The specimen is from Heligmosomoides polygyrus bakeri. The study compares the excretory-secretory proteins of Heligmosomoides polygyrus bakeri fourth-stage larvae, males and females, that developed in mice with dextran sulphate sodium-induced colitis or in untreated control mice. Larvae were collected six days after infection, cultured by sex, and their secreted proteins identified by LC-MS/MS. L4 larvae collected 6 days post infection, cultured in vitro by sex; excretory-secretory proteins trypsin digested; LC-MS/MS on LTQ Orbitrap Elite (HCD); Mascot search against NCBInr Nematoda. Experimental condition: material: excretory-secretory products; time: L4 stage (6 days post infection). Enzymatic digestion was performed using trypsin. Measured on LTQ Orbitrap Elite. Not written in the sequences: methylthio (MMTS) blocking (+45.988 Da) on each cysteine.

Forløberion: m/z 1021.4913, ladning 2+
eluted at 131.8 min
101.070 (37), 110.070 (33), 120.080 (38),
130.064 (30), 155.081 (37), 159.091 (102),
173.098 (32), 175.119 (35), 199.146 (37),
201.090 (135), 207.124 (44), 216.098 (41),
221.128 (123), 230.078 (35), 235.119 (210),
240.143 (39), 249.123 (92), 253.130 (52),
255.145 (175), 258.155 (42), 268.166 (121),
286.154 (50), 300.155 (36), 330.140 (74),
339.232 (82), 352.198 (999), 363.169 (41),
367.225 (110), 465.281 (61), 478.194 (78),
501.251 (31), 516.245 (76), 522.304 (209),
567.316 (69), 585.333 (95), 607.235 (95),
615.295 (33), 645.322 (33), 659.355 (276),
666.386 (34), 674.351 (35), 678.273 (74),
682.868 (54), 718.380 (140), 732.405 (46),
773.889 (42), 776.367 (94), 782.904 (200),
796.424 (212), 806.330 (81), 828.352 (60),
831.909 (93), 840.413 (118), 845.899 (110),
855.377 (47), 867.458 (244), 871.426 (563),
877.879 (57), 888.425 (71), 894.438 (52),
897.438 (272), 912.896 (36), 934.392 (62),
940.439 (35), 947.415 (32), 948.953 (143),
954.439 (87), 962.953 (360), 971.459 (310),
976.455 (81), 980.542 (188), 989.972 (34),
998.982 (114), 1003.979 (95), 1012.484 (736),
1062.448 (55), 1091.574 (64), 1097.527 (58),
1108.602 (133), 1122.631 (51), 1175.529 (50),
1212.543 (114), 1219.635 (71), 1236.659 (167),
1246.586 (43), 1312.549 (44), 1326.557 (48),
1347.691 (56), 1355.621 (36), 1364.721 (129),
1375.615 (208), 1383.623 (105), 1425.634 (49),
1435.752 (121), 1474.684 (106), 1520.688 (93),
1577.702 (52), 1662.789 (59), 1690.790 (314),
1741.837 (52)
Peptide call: TFNDEAQQQLAHHGLPHV
Posterior probability: 0.99
Other contenders: none close
Monoisotopic mass: 2040.9766 Da
Error: -4.2 ppm
Bonds covered: 16 of 17
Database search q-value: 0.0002
Source protein: GLOBIN domain-containing protein (HPBE_LOCUS8958, A0A183FNA3)
Position in protein: 159-176
Species: Heligmosomoides polygyrus
Measured neutral mass: 2040.968 Da
Residues the ladder does not order: T1-F2
Fragment matches: {"352.198": "y3", "1012.484": "parent-H2O++", "962.953": "b17++", "1690.790": "b15", "659.355": "y6", "897.438": "y16++", "867.458": "y8", "796.424": "y7", "235.119": "internal PH", "522.304": "y5", "782.904": "y14++", "980.542": "y9", "255.145": "y2", "1236.659": "y11", "718.380": "y13++", "1108.602": "y10", "1364.721": "y12", "221.128": "a2", "268.166": "internal GLP", "1435.752": "y13", "840.413": "y15++", "845.899": "b15++", "1383.623": "b12", "607.235": "b5", "1520.688": "b13", "831.909": "y15-NH3++", "249.123": "b2", "954.439": "b17-NH3++", "806.330": "b7", "478.194": "b4", "678.273": "b6", "888.425": "y16-H2O++", "1219.635": "y11-NH3", "1091.574": "y10-NH3", "934.392": "b8", "465.281": "y4", "1662.789": "y15-NH3", "1347.691": "y12-NH3", "1062.448": "b9", "682.868": "y12++", "1577.702": "b14", "1175.529": "b10", "207.124": "internal PH-CO", "773.889": "y14-H2O++", "363.169": "b3", "120.080": "immonium F", "101.070": "immonium Q", "230.078": "internal ND", "674.351": "y12-NH3++", "110.070": "immonium H"}